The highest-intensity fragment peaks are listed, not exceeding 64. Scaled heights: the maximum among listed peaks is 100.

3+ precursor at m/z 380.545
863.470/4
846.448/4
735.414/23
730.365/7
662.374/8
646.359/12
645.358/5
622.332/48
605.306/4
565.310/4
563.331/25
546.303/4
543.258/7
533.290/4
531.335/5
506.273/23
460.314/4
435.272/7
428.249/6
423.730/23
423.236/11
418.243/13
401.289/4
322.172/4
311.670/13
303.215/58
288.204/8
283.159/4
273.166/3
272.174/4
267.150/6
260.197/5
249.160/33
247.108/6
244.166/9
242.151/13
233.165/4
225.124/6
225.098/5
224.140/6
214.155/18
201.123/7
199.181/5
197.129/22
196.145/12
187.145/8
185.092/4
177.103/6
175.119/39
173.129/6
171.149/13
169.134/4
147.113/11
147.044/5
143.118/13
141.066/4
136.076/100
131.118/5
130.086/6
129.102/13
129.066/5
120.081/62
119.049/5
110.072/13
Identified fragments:
  175.119 y1 +R
  303.215 y2 +K
  418.243 y3 +D
  565.310 y4 +F
  283.159 y4^2
  622.332 y5 +G
  311.670 y5^2
  735.414 y6 +I
  863.470 y7 +Q
  605.306 y5-17
  846.448 y7-17
  423.236 y7-18^2
  423.730 y7-17^2
  249.160 a2
  214.155 int. IQ-28
  242.151 int. IQ
  120.081 Imm-F
  136.076 Imm-Y
Candidate: YIQIGFDKR (confidence 99%)
Modified residues: none
Calculated mass: 1138.6135 Da
Explained intensity: 57%
Bond coverage: 7 of 8
Protein match: Unconventional myosin-Vb (MYO5B, Q9ULV0)
Protein positions: 223-231
Neutral mass: 1138.613 Da

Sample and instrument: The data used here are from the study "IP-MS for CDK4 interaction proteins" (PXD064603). Organism(s): Homo sapiens. Flag immunoprecipitation-mass spectrometry was used to find proteins that interact with CDK4, seeking deubiquitinases that control CDK4 stability. HEK-293T cells were transfected with Flag-tagged CDK4 or an empty Flag vector and the anti-Flag pull-downs were compared. Recorded for this sample: strain: HEK-293T; material: cells; genotype: Flag-CDK4 overexpression; treatment: anti-Flag immunoprecipitation; time: 48 h after transfection; extract: Flag M2-agarose pull-down, SDS-PAGE. Proteolysis: trypsin. Acquired on Orbitrap Fusion Lumos with HCD.